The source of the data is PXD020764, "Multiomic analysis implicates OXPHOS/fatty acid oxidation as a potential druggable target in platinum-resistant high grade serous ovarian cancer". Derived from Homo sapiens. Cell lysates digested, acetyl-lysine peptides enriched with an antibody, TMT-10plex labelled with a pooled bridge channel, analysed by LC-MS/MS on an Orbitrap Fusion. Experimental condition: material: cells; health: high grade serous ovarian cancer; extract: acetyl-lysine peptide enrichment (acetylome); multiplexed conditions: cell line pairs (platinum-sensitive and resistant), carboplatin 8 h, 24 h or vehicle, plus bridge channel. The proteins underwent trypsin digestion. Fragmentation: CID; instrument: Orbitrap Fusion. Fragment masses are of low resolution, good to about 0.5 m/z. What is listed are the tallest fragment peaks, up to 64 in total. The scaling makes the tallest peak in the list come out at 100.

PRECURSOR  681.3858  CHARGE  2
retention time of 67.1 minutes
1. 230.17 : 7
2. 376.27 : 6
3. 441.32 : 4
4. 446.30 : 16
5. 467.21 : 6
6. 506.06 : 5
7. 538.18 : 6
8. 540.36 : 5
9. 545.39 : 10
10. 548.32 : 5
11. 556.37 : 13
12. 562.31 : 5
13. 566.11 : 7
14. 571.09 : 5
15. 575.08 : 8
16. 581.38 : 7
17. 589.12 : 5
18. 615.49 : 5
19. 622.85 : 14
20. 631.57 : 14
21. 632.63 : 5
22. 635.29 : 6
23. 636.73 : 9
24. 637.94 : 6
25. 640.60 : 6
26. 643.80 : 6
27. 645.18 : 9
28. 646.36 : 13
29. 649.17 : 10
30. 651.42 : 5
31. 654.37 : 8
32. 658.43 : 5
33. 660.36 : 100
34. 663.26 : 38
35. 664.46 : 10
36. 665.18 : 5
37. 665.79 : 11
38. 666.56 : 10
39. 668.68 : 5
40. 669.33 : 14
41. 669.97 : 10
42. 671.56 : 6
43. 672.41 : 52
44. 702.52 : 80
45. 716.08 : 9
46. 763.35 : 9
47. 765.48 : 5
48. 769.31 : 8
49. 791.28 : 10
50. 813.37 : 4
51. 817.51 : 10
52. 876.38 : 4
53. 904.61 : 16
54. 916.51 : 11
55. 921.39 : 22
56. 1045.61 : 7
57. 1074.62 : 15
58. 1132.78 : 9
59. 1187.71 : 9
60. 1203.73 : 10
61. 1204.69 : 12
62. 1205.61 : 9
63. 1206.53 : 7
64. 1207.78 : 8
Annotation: 441.32 y3-NH3, 446.30 b2, 545.39 b3, 660.36 b4, 672.41 p-H2O++, 702.52 y5, 791.28 b5, 817.51 y6, 904.61 b6, 916.51 y7, 1045.61 y8, 1074.62 b7, 1187.71 b8
Hits:
#1 [TMT6plex]-SEVDMLK[Acetyl]IR [almost certain]
Chemical formula: C56[13C]4H105N14[15N]O18S | Calculated mass: 1360.7587 Da | Bond coverage: 8 of 8 | Order not fixed by the main ion series: none